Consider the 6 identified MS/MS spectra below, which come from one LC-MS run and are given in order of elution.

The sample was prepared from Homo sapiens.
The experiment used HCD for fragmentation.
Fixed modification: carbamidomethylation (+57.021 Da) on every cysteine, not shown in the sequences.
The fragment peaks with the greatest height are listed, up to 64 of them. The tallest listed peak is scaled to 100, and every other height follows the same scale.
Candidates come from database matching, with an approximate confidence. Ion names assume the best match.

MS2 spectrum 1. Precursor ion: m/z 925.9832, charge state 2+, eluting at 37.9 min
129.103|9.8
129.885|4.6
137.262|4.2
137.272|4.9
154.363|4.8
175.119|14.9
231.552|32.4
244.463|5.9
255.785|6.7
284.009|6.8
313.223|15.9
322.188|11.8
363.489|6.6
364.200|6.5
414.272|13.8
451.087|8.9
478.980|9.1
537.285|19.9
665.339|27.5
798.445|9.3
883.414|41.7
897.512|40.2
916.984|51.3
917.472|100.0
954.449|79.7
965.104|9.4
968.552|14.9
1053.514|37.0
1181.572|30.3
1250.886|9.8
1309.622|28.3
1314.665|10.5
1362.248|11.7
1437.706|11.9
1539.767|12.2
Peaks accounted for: 917.472 [parent-17^2] | 954.449 [y8] | 916.984 [parent-18^2] | 883.414 [y7] | 897.512 [b8] | 1053.514 [y9] | 1181.572 [y10] | 1309.622 [y11] | 665.339 [y5] | 537.285 [y4] | 313.223 [b3] | 175.119 [y1] | 968.552 [b9] | 414.272 [b4] | 1437.706 [y12] | 322.188 [y2] | 1314.665 [b12] | 798.445 [b7]
Candidate sequences:
- KALTQQQVASMQSQFR [0.99]

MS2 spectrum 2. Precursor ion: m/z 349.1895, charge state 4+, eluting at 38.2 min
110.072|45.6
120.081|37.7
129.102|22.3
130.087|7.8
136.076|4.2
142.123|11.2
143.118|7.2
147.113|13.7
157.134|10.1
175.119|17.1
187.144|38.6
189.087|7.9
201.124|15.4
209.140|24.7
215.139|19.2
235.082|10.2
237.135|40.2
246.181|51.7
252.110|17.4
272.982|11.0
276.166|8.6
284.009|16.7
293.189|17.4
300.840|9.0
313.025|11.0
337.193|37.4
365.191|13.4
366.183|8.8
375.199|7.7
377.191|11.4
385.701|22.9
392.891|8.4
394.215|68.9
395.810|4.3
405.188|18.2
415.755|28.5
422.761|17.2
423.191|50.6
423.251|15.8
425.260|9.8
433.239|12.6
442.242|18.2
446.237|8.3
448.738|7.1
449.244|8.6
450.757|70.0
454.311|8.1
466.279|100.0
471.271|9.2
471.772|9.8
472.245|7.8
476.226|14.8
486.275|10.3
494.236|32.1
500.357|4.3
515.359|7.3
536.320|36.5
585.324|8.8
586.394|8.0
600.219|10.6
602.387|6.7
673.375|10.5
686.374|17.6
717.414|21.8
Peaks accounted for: 450.757 [y7^2] | 394.215 [y6^2] | 110.072 [imm. H] | 237.135 [b2] | 120.081 [imm. F] | 337.193 [y5^2] | 536.320 [y4] | 494.236 [b5] | 209.140 [a2] | 385.701 [y6-17^2] | 442.242 [y7-17^2] | 405.188 [b4-18] | 252.110 [internal-NH] | 175.119 [y1] | 476.226 [b5-18] | 365.191 [internal-LNH] | 673.375 [y5] | 486.275 [y8^2] | 300.840 [y7^3] | 276.166 [y2]
Candidate sequences:
- HVEGALNHIFTR [0.99]

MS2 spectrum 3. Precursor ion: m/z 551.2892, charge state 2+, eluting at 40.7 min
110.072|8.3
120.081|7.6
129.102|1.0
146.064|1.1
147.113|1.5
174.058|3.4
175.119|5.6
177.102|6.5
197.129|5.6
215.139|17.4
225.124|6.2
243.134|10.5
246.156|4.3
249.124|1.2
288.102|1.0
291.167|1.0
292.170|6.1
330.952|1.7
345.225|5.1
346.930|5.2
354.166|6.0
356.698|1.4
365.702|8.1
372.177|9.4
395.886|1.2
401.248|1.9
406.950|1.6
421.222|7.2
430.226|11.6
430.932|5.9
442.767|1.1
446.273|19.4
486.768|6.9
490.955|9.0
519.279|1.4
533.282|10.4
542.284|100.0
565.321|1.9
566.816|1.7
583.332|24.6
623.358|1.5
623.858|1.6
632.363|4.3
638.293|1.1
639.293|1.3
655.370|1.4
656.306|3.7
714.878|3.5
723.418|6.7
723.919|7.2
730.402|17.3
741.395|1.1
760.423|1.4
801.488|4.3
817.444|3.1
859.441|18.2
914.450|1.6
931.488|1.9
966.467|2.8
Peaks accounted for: 542.284 [parent-18^2] | 583.332 [y5] | 446.273 [y4] | 859.441 [y7] | 215.139 [a2] | 730.402 [y6] | 430.226 [y7^2] | 243.134 [b2] | 372.177 [b3] | 110.072 [imm. H] | 365.702 [y6^2] | 120.081 [imm. F] | 421.222 [y7-18^2] | 486.768 [y8^2] | 225.124 [b2-18] | 292.170 [y5^2] | 354.166 [b3-18] | 175.119 [y1] | 345.225 [y3] | 246.156 [y2] | 656.306 [b5] | 565.321 [y5-18] | 356.698 [y6-18^2] | 638.293 [b5-18]
Candidate sequences:
- ELEFHTVAR [0.99]

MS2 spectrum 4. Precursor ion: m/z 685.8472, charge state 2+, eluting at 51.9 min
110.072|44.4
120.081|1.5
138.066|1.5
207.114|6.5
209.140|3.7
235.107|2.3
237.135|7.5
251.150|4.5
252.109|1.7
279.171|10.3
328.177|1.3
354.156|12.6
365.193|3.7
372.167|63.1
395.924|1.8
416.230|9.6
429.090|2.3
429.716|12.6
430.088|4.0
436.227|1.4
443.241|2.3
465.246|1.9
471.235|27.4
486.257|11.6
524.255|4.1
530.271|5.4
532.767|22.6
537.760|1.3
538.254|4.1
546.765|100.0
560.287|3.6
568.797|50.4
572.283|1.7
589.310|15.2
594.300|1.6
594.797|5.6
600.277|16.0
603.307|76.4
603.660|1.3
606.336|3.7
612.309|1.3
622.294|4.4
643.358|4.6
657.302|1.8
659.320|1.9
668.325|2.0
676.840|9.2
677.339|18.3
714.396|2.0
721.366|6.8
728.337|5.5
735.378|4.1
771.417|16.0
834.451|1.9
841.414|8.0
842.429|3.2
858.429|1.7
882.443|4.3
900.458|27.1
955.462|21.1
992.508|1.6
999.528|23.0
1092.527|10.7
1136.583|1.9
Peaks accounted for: 546.765 [b10^2] | 603.307 [b11^2] | 372.167 [b3] | 568.797 [y10^2] | 110.072 [imm. H] | 471.235 [b4] | 900.458 [y8] | 999.528 [y9] | 955.462 [b9] | 677.339 [parent-17^2] | 600.277 [b5] | 771.417 [y7] | 354.156 [b3-18] | 1092.527 [b10] | 279.171 [y2] | 416.230 [y3] | 676.840 [parent-18^2] | 841.414 [b8] | 237.135 [internal-HV] | 207.114 [a2] | 594.797 [b11-17^2] | 728.337 [b7] | 530.271 [y4] | 643.358 [y5] | 251.150 [internal-HI] | 882.443 [y8-18] | 538.254 [b10-17^2] | 365.193 [internal-LNH] | 209.140 [internal-HV-28] | 560.287 [y10-17^2] | 235.107 [b2] | 443.241 [a4] | 714.396 [y6] | 1136.583 [y10] | 657.302 [b6] | 572.283 [a5] | 252.109 [internal-NH] | 594.300 [b11-18^2] | 120.081 [imm. F] | 537.760 [b10-18^2]
Candidate sequences:
- SFHVEGALNHIF [0.99]

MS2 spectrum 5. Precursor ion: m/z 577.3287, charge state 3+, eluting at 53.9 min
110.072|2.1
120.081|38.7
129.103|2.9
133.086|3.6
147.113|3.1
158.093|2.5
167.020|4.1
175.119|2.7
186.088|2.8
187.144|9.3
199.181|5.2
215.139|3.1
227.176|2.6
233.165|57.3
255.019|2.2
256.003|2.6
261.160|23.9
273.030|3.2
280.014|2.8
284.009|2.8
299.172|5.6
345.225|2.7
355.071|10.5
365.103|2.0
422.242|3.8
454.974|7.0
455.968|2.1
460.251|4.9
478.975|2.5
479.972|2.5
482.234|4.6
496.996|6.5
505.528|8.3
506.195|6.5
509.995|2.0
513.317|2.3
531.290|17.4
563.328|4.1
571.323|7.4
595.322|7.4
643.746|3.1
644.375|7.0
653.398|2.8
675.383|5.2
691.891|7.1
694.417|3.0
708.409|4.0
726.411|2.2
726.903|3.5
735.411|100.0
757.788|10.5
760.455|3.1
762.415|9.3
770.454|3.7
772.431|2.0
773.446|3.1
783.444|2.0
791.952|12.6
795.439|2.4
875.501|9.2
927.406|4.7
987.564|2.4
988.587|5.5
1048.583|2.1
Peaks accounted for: 735.411 [y14^2] | 233.165 [a2] | 120.081 [imm. F] | 261.160 [b2] | 791.952 [y15^2] | 762.415 [y7] | 875.501 [y8] | 571.323 [parent-18^3] | 691.891 [y13^2] | 988.587 [y9] | 675.383 [y6] | 199.181 [internal-IL-28] | 563.328 [y10^2] | 422.242 [y3] | 726.903 [y14-17^2] | 147.113 [y1] | 129.103 [y1-18] | 227.176 [internal-IL] | 726.411 [y14-18^2] | 110.072 [imm. H] | 783.444 [y15-17^2]
Candidate sequences:
- FLSGSLHILSGPVFQK [0.99]

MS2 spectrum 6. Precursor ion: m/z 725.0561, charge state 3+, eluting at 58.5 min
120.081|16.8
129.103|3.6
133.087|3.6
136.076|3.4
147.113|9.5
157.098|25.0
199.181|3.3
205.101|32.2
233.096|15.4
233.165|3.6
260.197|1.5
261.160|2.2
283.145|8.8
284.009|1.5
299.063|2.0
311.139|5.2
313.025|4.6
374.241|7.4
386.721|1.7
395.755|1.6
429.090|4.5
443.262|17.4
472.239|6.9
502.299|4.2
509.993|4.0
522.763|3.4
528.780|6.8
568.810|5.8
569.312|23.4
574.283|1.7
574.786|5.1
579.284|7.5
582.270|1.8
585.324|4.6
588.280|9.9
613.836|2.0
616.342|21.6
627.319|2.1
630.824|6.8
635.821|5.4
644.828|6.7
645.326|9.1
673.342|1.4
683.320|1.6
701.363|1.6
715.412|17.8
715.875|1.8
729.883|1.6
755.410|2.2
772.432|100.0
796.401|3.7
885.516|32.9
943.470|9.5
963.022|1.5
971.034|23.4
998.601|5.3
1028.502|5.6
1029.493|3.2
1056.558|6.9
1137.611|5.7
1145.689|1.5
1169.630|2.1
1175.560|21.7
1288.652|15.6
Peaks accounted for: 772.432 [y7] | 885.516 [y8] | 205.101 [a2] | 157.098 [internal-GV] | 971.034 [y17^2] | 1175.560 [b10] | 616.342 [y5] | 715.412 [y6] | 443.262 [y8^2] | 120.081 [imm. F] | 1288.652 [b11] | 233.096 [b2] | 588.280 [b10^2] | 147.113 [y1] | 645.326 [b11^2 M+1] | 374.241 [y3] | 644.828 [b11^2] | 635.821 [b11-18^2] | 998.601 [y9] | 502.299 [y4] | 129.103 [y1-18] | 233.165 [internal-LF-28] | 261.160 [internal-LF] | 755.410 [y7-17] | 582.270 [internal-PAFHE] | 386.721 [y7^2] | 683.320 [internal-PAFHET] | 729.883 [b13^2] | 701.363 [b12^2] | 260.197 [y2]
Candidate sequences:
- TMPAFHETLFILGVNQNLK [0.99]